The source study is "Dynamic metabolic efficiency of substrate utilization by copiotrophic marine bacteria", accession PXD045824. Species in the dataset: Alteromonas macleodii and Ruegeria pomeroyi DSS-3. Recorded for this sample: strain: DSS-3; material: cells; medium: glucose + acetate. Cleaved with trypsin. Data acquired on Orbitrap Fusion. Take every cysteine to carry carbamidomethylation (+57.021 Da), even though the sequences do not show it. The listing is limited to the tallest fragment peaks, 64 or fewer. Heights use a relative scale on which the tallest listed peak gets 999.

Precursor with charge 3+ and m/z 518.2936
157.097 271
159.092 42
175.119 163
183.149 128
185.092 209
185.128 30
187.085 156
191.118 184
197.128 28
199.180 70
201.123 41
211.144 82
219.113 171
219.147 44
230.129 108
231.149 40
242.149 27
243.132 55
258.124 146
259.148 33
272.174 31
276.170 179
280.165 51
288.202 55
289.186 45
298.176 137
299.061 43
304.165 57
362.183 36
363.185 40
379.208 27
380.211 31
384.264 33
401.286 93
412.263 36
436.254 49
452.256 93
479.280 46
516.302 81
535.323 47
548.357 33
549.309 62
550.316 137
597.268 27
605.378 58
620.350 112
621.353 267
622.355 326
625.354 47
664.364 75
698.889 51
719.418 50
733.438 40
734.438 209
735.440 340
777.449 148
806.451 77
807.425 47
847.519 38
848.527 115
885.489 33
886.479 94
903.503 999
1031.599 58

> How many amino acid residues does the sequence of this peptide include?
14 residues long.

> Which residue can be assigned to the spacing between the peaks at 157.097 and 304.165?
They sit 147.068 apart, and that matches phenylalanine (F) (residue mass 147.068).

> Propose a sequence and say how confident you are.
GVFAFKPSNGFLLR
Confidence in the match: firm, 99%

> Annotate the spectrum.
175.119 [y(1)] | 288.202 [y(2)] | 401.286 [y(3)] | 548.357 [y(4)] | 605.378 [y(5)] | 719.418 [y(6)] | 806.451 [y(7)] | 903.503 [y(8)] | 452.256 [y(8)(2+)] | 1031.599 [y(9)] | 516.302 [y(9)(2+)] | 625.354 [y(11)(2+)] | 698.889 [y(12)(2+)] | 157.097 [b(2)] | 304.165 [b(3)] | 885.489 [y(8)-H2O] | 886.479 [y(8)-NH3] | 276.170 [a(3)]

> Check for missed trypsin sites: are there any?
No missed cleavages.

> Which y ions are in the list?
y1, y2, y3, y4, y5, y6, y7, y8, y9, y11 and y12.

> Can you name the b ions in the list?
b2 and b3.